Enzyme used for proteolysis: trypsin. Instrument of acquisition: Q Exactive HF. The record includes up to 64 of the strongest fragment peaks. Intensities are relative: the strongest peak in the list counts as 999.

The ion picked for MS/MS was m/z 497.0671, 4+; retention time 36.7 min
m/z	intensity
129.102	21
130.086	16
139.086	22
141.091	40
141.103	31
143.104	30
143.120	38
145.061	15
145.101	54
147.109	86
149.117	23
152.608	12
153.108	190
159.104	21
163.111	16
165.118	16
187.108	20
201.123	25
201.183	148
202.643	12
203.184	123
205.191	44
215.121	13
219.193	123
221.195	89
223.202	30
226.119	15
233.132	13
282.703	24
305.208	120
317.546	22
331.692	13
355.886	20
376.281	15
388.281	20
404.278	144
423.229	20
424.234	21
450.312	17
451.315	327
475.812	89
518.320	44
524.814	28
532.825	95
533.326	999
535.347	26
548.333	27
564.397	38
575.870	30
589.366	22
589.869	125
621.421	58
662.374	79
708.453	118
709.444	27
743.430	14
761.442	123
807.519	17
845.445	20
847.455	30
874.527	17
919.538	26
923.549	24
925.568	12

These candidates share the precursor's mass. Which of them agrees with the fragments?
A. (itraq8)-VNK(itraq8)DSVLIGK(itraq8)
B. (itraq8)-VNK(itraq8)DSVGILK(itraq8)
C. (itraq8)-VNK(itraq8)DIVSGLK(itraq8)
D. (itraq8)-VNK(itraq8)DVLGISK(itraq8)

Selected: C, (itraq8)-VNK(itraq8)DIVSGLK(itraq8). Matches among the b and y ions: 6 for A, 7 for B, 11 for C and 6 for D.

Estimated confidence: 0.99
Identified fragments: internal SG (145.061) | internal VS (187.108) | y(2)++ (282.703) | tag ion (305.208) | a(1)+ (376.281) | b(1)+ (404.278) | y(1)+ (451.315) | b(3)++ (475.812) | b(2)+ (518.320) | b(4)-NH3++ (524.814) | b(4)++ (533.326) | internal K(itraq8)D (548.333) | y(2)+ (564.397) | b(5)++ (589.869) | y(3)+ (621.421) | internal NK(itraq8)D (662.374) | y(4)+ (708.453) | y(5)+ (807.519)